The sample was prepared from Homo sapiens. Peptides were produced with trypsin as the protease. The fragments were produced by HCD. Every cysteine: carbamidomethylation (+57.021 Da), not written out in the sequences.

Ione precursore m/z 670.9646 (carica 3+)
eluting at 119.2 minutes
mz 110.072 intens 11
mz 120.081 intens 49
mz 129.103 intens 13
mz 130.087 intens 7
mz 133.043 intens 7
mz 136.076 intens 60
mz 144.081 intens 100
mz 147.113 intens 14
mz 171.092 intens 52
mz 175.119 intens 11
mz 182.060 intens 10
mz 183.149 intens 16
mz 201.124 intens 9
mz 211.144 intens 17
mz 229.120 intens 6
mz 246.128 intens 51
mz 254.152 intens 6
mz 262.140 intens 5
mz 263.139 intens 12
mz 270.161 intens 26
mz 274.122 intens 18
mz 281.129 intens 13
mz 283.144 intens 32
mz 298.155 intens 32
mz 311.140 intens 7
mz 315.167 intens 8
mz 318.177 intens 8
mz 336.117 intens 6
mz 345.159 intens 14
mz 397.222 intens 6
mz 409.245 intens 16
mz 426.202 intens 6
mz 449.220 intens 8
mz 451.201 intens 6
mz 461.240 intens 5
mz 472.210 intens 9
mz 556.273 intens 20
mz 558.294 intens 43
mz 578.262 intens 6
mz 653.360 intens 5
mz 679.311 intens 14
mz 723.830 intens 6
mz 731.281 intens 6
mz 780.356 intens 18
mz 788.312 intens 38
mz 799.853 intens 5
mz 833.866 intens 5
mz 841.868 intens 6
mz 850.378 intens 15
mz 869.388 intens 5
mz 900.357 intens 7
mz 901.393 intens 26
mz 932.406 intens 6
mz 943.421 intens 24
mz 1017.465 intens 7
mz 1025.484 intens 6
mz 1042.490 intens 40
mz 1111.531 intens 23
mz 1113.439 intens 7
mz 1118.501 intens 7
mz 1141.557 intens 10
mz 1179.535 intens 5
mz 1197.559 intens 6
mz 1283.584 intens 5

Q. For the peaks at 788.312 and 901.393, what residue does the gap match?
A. Peak-to-peak difference 113.081; matches leucine or isoleucine (L/I), residue mass 113.084.

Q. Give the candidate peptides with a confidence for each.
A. CLAGYYGDPIIGSGDHCR [secure]

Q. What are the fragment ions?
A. imm H at 110.07, a1 at 133.04, imm Y at 136.08, y1 at 175.12, a2 at 246.13, b2 at 274.12, internal-IGSG at 315.17, internal-YGD at 336.12, b3 at 345.16, y8++ at 451.20, y3 at 472.21, y10++ at 556.27, y13++ at 723.83, y7 at 788.31, y15++ at 833.87, y16++ at 869.39, b8 at 900.36, y8 at 901.39, y10 at 1111.53, y12 at 1283.58

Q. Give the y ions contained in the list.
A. y1, y3, y7, y8, y10, y12, y13, y15 and y16.

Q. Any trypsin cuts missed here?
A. No site was missed.